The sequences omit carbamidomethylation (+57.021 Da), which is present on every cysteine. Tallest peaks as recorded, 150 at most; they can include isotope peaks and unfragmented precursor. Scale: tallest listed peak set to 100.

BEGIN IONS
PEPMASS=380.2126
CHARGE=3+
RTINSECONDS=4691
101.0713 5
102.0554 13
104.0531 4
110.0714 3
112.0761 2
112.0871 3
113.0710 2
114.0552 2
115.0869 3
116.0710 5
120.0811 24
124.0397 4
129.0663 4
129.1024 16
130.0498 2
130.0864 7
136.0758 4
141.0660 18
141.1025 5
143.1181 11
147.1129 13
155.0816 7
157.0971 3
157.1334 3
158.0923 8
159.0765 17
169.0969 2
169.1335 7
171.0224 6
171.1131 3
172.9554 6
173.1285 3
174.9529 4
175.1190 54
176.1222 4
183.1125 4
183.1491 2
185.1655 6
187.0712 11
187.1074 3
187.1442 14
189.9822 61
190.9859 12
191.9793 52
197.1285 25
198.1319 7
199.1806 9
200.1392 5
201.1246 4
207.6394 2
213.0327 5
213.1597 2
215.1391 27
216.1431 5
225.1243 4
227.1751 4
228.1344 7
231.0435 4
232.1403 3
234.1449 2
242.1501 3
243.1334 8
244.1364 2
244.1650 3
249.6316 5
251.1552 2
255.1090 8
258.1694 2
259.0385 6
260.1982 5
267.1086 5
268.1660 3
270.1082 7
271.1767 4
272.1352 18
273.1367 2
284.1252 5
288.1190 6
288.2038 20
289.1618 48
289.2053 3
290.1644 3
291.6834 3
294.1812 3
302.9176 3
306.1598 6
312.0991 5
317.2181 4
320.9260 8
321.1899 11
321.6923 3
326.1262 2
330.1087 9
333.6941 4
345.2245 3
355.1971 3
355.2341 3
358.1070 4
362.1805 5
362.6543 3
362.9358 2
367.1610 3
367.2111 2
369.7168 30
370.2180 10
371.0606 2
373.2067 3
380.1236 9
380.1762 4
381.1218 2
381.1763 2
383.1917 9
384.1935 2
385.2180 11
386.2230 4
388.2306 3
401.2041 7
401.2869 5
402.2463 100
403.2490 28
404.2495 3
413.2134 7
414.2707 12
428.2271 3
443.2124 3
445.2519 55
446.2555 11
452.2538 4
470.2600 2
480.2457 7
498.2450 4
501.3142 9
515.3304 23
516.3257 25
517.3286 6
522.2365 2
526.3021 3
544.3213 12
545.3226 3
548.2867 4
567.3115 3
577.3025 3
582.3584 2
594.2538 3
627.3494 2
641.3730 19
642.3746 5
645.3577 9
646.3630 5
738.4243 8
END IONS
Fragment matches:
445.2519: y4
175.1190: y1
289.1618: y2
369.7168: y7^2+
641.3730: y6
272.1352: y2-NH3
159.0765: a2
102.0554: imm E
544.3213: y5
321.1899: y6^2+
446.2555: y4 isotope
187.0712: b2
370.2180: y3-H2O
383.1917: b4-H2O
738.4243: y7
158.0923: y1-NH3
401.2041: b4
480.2457: b5-H2O
270.1082: b3-H2O
288.1190: b3
642.3746: y6 isotope
176.1222: y1 isotope
294.1812: internal PPV
388.2306: y3
290.1644: y2 isotope
112.0871: imm R-NH3
321.6923: y6^2+ isotope
428.2271: y4-NH3
577.3025: b6-H2O
545.3226: y5 isotope
373.2067: a4
384.1935: b4-H2O isotope
273.1367: y2-NH3 isotope
Candidates, best first:
1) GETLPPVGVNR, 0.99
Calculated mass: 1137.6142 Da
Intensity explained: 31%
Backbone bonds with an ion: 9 of 10
Precursor neutral mass: 1137.616 Da
Order not shown by the fragments: G1-E2

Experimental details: Sample species: Homo sapiens. Experimental condition: material: colorectal tissue, microdissected cells (FFPE); clinical group: adenoma. Digested with trypsin. Which fragmentation method? HCD.